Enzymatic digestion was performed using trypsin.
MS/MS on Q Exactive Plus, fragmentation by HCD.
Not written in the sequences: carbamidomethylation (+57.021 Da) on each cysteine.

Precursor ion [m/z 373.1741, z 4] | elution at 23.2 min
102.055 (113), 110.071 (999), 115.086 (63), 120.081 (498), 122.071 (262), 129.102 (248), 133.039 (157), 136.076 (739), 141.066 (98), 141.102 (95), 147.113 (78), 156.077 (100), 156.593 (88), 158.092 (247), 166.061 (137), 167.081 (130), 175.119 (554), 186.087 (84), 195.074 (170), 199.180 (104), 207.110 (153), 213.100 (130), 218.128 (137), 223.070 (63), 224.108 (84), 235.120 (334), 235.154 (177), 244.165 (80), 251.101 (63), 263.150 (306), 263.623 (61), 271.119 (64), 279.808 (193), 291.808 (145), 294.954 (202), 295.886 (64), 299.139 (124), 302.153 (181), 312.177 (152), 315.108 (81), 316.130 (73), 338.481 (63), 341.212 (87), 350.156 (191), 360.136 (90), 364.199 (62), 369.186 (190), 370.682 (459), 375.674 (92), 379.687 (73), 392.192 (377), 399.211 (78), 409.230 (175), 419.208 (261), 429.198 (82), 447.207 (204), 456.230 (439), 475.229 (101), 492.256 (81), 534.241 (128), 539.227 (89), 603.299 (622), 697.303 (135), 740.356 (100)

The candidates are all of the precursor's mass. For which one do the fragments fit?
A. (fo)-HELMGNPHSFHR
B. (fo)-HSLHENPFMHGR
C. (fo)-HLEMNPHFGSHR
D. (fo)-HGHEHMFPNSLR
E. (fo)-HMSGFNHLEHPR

C ((fo)-HLEMNPHFGSHR). Count of matched b and y ions: 5 for A, 2 for B, 13 for C, 3 for D and 3 for E.

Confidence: 0.90
Explained peaks: 175.119 y1, 312.177 y2, 156.593 y2 2+, 399.211 y3, 456.230 y4, 603.299 y5, 302.153 y5 2+, 740.356 y6, 370.682 y6 2+, 419.208 y7 2+, 279.808 y7 3+, 166.061 b1, 539.227 b4, 158.092 y1-NH3, 235.120 int(PH), 102.055 Imm-E, 110.071 Imm-H, 120.081 Imm-F